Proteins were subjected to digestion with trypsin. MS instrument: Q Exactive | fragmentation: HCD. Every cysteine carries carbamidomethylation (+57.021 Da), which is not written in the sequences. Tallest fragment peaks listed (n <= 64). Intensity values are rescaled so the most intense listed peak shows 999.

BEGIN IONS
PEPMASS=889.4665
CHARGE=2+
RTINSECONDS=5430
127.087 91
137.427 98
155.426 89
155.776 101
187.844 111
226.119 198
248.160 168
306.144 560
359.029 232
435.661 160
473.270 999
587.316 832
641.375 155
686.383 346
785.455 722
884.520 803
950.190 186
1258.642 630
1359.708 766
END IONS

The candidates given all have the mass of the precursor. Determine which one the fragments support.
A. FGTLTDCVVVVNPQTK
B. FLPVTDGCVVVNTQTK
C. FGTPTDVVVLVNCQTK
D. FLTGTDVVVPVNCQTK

A, which is FGTLTDCVVVVNPQTK.

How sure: 0.99
Peaks accounted for: 473.270 = y(4); 587.316 = y(5); 884.520 = y(8); 1359.708 = y(12); 785.455 = y(7); 1258.642 = y(11); 306.144 = b(3); 686.383 = y(6); 226.119 = int(PQ); 248.160 = y(2)